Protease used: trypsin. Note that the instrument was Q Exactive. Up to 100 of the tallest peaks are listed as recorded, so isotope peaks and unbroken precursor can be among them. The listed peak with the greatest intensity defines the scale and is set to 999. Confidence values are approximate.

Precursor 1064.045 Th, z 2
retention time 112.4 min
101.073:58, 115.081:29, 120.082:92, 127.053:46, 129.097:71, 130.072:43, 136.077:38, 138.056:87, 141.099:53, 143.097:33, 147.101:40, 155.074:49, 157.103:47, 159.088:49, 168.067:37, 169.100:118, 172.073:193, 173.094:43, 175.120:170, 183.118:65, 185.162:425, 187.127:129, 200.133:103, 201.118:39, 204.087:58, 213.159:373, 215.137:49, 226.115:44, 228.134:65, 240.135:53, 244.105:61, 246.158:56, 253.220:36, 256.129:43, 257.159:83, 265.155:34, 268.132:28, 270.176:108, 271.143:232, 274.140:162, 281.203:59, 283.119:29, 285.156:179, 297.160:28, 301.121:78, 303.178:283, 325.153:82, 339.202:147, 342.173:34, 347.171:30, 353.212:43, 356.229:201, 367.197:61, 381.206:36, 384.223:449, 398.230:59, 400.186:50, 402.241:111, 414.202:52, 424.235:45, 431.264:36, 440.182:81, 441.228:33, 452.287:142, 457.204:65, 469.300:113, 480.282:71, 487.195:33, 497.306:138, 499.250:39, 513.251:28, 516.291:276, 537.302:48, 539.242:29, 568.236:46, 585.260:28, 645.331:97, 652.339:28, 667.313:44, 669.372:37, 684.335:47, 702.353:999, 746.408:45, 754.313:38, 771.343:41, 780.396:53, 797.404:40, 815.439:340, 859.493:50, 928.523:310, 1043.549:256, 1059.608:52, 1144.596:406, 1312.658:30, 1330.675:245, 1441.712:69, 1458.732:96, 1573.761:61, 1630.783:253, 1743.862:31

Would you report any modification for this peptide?
None.

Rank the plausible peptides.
{"IVGNIGDQWTDLIGENVGAR": "high"}

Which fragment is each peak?
172.073 int(GN), 175.120 y1, 185.162 a2, 213.159 b2, 228.134 int(NI), 246.158 y2, 270.176 b3, 285.156 int(GNI), 303.178 y3, 356.229 a4, 367.197 b4-NH3, 384.223 b4, 400.186 int(NIGD), 402.241 y4, 480.282 b5-NH3, 487.195 int(GDQW), 497.306 b5, 516.291 y5, 537.302 b6-NH3, 645.331 y6, 652.339 b7-NH3, 684.335 y7-H2O, 702.353 y7, 780.396 b8-NH3, 797.404 b8, 815.439 y8, 928.523 y9, 1043.549 y10, 1144.596 y11, 1312.658 b12, 1330.675 y12, 1441.712 y13-NH3, 1458.732 y13, 1573.761 y14, 1630.783 y15, 1743.862 y16

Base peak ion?
That peak, m/z 702.353, is y7: the last 7 residues (GENVGAR), charge 1+.